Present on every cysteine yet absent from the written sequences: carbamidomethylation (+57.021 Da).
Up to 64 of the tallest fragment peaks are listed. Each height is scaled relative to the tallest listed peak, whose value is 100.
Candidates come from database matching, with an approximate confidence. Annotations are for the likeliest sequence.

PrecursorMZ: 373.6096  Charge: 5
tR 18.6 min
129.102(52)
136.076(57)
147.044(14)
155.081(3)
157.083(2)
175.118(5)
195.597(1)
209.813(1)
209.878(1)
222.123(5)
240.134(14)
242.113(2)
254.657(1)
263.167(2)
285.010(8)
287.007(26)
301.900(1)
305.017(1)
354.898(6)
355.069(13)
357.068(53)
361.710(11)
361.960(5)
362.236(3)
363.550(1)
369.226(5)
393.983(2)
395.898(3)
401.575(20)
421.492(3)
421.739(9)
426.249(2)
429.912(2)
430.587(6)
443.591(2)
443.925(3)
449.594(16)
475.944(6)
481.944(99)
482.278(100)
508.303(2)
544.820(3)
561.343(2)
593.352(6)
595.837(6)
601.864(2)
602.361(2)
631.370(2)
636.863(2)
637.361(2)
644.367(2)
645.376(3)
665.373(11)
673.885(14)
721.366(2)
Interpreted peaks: 175.118 -> y(1) | 263.167 -> y(4)++ | 362.236 -> y(6)++ | 369.226 -> y(9)+++ | 601.864 -> y(10)++ | 401.575 -> y(10)+++ | 645.376 -> y(11)++ | 430.587 -> y(11)+++ | 673.885 -> y(12)++ | 449.594 -> y(12)+++ | 481.944 -> y(13)+++ | 508.303 -> y(4)-NH3 | 254.657 -> y(4)-NH3++ | 544.820 -> y(9)-NH3++ | 593.352 -> y(10)-NH3++ | 636.863 -> y(11)-NH3++ | 665.373 -> y(12)-NH3++ | 155.081 -> int PG | 242.113 -> int PGS | 136.076 -> imm Y | 482.278 -> y(13)+++ isotope | 602.361 -> y(10)++ isotope | 637.361 -> y(11)-NH3++ isotope
Proposed sequence: YEKPGSPPREVVPRPR
Est. probability: 0.98
Modifications: none | Error: +0.1 ppm | Organism: Homo sapiens | Order not shown by the fragments: Y1-K3, P8-E10, P13-P15

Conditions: The biological material was derived from Homo sapiens. The sample: material: saphenous vein tissue; clinical group: varicose vein; extract: 4 M guanidine hydrochloride extract. Protein digestion was performed with trypsin. Fragmentation by HCD.